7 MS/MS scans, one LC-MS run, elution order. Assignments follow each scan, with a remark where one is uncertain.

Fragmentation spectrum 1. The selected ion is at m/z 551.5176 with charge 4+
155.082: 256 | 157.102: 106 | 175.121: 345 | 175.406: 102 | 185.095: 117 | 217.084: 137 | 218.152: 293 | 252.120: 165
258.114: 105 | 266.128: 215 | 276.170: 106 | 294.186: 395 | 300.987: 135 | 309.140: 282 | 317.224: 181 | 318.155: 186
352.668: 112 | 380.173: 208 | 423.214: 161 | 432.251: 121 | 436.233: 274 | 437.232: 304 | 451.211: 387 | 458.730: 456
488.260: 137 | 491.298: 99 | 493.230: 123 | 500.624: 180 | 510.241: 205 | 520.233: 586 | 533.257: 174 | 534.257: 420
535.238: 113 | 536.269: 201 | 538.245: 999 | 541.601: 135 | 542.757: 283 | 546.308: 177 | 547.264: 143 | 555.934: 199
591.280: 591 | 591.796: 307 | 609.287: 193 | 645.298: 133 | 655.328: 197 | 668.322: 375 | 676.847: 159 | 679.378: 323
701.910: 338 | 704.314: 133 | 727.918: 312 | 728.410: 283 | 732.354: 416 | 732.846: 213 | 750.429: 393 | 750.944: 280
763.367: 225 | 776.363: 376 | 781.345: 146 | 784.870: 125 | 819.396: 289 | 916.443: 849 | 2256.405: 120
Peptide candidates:
#1 GGHGAASPSEK[+43.0058]GAHPSGGADDVAK (highly likely)
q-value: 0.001 | Organism: Homo sapiens | Observed mass: 2202.041 Da | Stretches of unproven order: G1-A5, S9-E10, G12-H14, G18-A19, A23-K24
Ions assigned:
  185.095 int SP
  217.084 int SE
  218.152 y2
  266.128 int HGA
  309.140 b8-H2O^2
  317.224 y3
  318.155 b8^2
  352.668 b9-H2O^2
  380.173 b5
  423.214 a6
  432.251 y4
  437.232 int K[+43.0058]GAH
  451.211 b6
  458.730 y10^2
  510.241 b17^3
  520.233 b7-H2O
  538.245 b7
  547.264 y5
  555.934 y17^3
  591.280 y13^2
  668.322 y14-NH3^2
  676.847 y14^2
  704.314 b9-H2O
  732.354 y8
  732.846 y15-NH3^2
  776.363 y16-NH3^2
  784.870 y16^2
  819.396 y9
  916.443 y10

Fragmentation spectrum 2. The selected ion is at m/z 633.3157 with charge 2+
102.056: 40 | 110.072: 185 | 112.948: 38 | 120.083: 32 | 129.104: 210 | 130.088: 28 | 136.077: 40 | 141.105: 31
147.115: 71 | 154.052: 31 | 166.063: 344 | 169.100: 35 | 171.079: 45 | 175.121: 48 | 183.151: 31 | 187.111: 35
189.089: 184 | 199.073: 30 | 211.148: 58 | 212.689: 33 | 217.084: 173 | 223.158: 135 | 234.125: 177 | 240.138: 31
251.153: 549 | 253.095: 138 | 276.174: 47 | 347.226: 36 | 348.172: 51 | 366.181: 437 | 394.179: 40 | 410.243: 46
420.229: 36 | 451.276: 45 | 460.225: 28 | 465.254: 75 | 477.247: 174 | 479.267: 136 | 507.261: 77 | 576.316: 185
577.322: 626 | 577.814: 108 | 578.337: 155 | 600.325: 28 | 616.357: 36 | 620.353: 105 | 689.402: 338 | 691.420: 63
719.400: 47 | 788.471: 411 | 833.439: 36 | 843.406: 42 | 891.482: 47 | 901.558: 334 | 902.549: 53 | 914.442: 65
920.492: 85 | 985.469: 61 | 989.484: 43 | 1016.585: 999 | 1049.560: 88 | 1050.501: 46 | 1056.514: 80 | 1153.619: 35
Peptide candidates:
#1 SEESNVLC[+57.0215]LSK (highly likely)
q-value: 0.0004 | Organism: Homo sapiens | Observed mass: 1264.617 Da | Stretches of unproven order: S1-E2, L9-S10
Ions assigned:
  102.056 Imm-E
  129.104 y1-H2O
  130.088 y1-NH3
  147.115 y1
  189.089 a2
  199.073 b2-H2O
  217.084 b2
  347.226 y3
  507.261 y4
  620.353 y5
  719.400 y6
  833.439 y7
  920.492 y8

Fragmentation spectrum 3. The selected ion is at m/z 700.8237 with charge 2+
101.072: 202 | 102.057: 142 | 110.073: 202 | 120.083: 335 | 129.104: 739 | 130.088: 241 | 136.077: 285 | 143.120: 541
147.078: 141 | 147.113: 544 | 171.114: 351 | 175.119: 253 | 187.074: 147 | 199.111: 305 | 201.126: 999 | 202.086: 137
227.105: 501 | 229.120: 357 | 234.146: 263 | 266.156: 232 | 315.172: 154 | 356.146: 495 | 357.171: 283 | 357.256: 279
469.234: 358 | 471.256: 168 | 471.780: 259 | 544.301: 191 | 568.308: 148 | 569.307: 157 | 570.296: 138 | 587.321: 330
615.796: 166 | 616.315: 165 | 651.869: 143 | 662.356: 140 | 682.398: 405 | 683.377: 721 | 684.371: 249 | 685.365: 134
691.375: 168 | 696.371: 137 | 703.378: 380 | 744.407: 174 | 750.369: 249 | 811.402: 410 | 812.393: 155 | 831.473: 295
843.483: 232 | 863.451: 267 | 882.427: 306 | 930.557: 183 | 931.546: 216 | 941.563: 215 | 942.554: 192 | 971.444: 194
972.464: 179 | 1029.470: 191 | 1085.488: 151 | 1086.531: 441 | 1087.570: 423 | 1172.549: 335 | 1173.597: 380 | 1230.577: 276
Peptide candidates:
#1 DISGGC[+57.0215]GAMYEIK (highly likely)
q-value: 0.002 | Organism: Homo sapiens | Observed mass: 1399.633 Da | Stretches of unproven order: D1-I2, G7-I12
Ions assigned:
  102.057 Imm-E
  129.104 y1-H2O
  130.088 y1-NH3
  136.077 Imm-Y
  147.113 y1
  201.126 a2
  229.120 b2
  811.402 y7
  971.444 y8
  1085.488 y10

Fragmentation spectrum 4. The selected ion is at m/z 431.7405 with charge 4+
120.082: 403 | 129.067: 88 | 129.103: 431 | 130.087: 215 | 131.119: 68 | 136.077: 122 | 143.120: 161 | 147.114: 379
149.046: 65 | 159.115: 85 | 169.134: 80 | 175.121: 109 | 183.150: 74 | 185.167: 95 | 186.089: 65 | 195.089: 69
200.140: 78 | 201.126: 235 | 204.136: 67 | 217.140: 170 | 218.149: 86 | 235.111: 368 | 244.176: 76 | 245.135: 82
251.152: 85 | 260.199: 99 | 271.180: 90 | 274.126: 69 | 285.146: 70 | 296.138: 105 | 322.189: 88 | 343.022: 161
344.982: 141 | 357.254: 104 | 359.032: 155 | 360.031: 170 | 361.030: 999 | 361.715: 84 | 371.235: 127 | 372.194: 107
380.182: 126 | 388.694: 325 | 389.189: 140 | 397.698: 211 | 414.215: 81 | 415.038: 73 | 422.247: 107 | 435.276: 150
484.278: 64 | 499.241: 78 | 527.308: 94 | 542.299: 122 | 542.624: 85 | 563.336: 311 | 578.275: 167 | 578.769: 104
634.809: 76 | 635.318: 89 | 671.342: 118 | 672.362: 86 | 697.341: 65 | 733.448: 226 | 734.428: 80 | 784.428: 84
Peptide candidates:
#1 VTGHYISPFHDIPLK (more likely than not)
Observed mass: 1722.933 Da
Ions assigned:
  120.082 Imm-F
  129.103 y1-H2O
  130.087 y1-NH3
  136.077 Imm-Y
  147.114 y1
  201.126 b2
  260.199 y2
  357.254 y3
  361.715 y6^2
  542.299 y14^3

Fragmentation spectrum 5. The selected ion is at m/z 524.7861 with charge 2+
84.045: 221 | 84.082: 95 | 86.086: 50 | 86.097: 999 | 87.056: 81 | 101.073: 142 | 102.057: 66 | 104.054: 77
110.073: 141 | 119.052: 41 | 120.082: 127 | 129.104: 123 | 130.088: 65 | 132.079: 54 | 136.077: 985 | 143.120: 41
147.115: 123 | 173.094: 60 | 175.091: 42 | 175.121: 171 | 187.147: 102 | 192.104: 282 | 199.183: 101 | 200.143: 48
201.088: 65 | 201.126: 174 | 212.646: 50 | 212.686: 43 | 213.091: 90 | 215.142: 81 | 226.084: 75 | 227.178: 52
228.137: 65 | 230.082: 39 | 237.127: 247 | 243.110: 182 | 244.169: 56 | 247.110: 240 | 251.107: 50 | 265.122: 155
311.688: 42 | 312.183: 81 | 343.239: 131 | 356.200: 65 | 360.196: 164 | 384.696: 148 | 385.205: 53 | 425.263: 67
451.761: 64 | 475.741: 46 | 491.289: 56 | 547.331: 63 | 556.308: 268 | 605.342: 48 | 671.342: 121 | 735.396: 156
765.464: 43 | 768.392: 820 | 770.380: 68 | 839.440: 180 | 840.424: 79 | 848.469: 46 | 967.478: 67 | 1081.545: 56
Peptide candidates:
#1 EAIGMGFPVK (more likely than not)
Observed mass: 1047.558 Da
Ions assigned:
  84.045 Imm-E-H2O
  84.082 Imm-K-NH3
  86.097 Imm-L/I
  102.057 a1
  104.054 Imm-M
  120.082 Imm-F
  129.104 y1-H2O
  130.088 y1-NH3
  147.115 y1
  173.094 a2
  201.088 b2
  343.239 y3
  547.331 y5
  735.396 y7

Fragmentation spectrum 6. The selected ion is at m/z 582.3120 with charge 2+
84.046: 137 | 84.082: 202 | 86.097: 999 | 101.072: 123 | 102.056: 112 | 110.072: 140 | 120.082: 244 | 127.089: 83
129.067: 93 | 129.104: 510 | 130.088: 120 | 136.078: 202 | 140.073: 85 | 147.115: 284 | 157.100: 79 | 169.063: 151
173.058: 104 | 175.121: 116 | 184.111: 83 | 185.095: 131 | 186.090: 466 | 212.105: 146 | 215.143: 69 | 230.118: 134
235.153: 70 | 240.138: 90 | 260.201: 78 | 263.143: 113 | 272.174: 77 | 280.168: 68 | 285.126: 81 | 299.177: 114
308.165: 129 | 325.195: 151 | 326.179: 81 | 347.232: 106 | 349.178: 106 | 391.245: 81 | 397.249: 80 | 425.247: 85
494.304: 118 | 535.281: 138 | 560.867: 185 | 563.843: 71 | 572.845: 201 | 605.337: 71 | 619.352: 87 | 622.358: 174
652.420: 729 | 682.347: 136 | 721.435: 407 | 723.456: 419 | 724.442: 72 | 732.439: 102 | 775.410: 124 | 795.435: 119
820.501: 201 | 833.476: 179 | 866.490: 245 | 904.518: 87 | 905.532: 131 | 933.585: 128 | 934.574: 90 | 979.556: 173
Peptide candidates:
#1 GDGTTLDIMLK (highly likely)
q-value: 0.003 | Organism: Homo sapiens | Observed mass: 1162.609 Da | Stretches of unproven order: G1-D2, G3-T4, D7-I8
Ions assigned:
  84.082 Imm-K-NH3
  86.097 Imm-L/I
  129.104 y1-H2O
  130.088 y1-NH3
  147.115 y1
  173.058 b2
  260.201 y2
  391.245 y3
  619.352 y5
  732.439 y6
  833.476 y7

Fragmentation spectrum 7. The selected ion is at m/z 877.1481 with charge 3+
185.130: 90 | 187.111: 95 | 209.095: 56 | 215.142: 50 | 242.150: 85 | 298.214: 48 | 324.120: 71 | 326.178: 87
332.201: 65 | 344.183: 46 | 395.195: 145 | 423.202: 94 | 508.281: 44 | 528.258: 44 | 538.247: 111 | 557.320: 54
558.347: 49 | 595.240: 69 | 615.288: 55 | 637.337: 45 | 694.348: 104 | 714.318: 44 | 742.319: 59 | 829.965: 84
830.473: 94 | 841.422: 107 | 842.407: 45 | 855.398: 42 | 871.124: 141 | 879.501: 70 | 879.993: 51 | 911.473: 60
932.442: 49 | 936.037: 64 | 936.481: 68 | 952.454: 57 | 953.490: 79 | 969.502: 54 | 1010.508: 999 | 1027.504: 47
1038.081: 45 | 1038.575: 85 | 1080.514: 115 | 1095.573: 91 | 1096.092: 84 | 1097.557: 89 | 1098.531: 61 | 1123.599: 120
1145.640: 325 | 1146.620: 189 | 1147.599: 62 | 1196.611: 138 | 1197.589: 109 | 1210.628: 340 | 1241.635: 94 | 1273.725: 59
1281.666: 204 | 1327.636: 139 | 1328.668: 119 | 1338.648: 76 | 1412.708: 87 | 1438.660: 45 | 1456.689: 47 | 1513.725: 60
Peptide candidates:
#1 QPDVDGFLVGGASLKPEFVDIINAK (highly likely)
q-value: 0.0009 | Organism: Homo sapiens | Observed mass: 2628.422 Da | Stretches of unproven order: Q1-V4, G6-F7, G10-L14, P16-I22, N23-K25
Ions assigned:
  209.095 b2-NH3
  324.120 b3-NH3
  332.201 y3
  595.240 b6-NH3
  742.319 b7-NH3
  829.965 y16^2
  830.473 y16^2 13C
  855.398 b8-NH3
  871.124 p-H2O^3
  879.501 y17^2
  936.037 y18^2
  953.490 b9-H2O
  1010.508 b10-H2O
  1027.504 b20-H2O^2
  1038.081 y20^2
  1038.575 y20^2 13C
  1095.573 y21^2
  1145.640 y10
  1273.725 y11
  1338.648 b14-H2O

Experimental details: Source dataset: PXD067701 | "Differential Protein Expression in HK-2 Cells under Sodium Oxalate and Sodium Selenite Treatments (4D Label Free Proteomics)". Origin (species): Homo sapiens. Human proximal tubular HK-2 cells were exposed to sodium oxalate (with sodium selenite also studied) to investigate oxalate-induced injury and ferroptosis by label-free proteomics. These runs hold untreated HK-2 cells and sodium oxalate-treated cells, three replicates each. Experimental condition: strain: HK-2; material: cells. Digestion was done with trypsin. The spectra come from Q Exactive, and fragmentation was by HCD.